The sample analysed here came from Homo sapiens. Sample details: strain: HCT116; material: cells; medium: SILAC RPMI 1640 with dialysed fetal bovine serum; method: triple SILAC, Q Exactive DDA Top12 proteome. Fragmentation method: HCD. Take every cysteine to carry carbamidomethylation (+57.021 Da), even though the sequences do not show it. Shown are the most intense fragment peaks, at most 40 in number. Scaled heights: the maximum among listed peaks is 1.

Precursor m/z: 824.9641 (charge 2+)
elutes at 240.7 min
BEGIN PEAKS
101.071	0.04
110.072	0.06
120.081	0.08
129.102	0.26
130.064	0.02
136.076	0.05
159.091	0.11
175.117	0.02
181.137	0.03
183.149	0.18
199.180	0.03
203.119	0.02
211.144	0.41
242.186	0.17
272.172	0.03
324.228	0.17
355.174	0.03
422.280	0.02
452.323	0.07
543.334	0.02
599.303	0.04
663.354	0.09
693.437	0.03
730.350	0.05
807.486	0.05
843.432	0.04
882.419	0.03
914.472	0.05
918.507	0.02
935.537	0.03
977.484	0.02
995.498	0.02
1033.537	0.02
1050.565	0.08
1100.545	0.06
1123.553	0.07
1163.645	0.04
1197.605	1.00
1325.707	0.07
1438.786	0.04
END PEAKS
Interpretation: PLLKPWALTFSYGR
Estimated confidence: near certain
Monoisotopic mass: 1647.9137 Da
Mass error: -0.0 ppm
Intensity explained: 74%
Protein's organism: Homo sapiens
Stretches of unproven order: P1-L2, T9-G13
Fragment annotation: y1 175.117; y6 730.350; y7 843.432; y8 914.472; y9 1100.545; y10 1197.605; y10^2+ 599.303; y11 1325.707; y11^2+ 663.354; y12 1438.786; b2 211.144; b3 324.228; b4 452.323; a2 183.149; LK internal 242.186; PWA internal 355.174; imm(F) 120.081; imm(Y) 136.076; imm(W) 159.091